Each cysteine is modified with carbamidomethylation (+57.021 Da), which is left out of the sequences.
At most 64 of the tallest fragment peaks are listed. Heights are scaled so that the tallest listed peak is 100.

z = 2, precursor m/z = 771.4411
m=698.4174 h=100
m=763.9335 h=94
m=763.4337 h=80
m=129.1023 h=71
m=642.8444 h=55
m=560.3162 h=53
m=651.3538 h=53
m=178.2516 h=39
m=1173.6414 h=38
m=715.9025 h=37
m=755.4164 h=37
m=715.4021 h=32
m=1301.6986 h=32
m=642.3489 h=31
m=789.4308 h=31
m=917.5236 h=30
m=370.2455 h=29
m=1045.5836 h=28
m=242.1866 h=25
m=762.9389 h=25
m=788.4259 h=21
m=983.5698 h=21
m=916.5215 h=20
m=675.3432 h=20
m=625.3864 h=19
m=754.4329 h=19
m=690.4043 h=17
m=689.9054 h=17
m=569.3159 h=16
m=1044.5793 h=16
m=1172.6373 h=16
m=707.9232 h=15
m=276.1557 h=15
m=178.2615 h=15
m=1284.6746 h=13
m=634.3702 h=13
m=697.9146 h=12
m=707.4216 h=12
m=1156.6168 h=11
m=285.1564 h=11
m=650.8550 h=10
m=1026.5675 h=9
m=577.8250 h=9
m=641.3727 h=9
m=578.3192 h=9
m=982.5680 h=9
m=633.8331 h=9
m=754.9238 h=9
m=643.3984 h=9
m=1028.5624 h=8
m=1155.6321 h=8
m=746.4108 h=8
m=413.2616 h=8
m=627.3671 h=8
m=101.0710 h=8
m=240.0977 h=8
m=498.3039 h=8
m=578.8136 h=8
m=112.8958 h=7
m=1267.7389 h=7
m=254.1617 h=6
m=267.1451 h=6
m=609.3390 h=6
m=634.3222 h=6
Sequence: LKQQQKLDRQKE, near certain, 98%
Mods: none; Error: -0.6 ppm; Matched intensity: 20%; Backbone bonds with an ion: 9 of 11; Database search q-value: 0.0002; From protein: Guanine nucleotide-binding protein-like 3 (GNL3, Q9BVP2); Protein positions: 74-85; Species: Homo sapiens; Neutral mass: 1540.868 Da; Residues the ladder does not order: L1-K2, R9-Q10
Peak annotations:
101.0710	imm. Q
242.1866	b2
276.1557	y2
370.2455	b3
413.2616	RQK internal
498.3039	b4
560.3162	y4
609.3390	b5-17
650.8550	y10(2+)
675.3432	y5
697.9146	b11(2+)
788.4259	y6
916.5215	y7
982.5680	b8
1026.5675	y8-18
1044.5793	y8
1172.6373	y9

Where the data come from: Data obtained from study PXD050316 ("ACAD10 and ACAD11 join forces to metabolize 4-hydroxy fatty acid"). The sample derives from Homo sapiens. Experimental condition: material: cell lysate affinity pull-down; extract: anti-HA pull-down. Protease for the digest: Glu-C. Which instrument and fragmentation? Orbitrap Fusion Lumos and HCD.